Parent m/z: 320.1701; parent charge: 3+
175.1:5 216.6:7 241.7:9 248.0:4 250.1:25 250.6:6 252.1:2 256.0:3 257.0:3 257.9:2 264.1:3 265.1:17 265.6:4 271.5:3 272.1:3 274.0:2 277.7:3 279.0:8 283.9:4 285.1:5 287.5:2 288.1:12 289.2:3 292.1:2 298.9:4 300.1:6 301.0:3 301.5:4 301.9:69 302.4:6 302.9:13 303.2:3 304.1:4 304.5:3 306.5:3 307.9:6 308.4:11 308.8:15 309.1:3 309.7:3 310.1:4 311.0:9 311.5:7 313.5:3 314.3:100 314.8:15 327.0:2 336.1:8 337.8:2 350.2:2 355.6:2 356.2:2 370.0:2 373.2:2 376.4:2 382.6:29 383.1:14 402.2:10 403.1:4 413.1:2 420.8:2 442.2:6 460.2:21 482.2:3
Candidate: KEDSPNLR
Match confidence: confident
Mods: none; Monoisotopic mass: 957.4880 Da; Explained intensity: 34%; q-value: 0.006; Stretches of unproven order: K1-D3
Annotated peaks:
m/z 175.1: y1+
m/z 250.1: y4++
m/z 279.0: b5++
m/z 288.1: y2+
m/z 314.3: prec-H2O+++
m/z 373.2: b3+
m/z 402.2: y3+
m/z 403.1: y3+ M+1
m/z 460.2: b4+

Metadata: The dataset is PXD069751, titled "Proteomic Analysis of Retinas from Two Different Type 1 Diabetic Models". Sample from Mus musculus. Experimental condition: material: retina. Proteolysis: trypsin. How were the spectra acquired? On Orbitrap Eclipse, using CID. Fragment masses are of low resolution, good to about 0.5 m/z.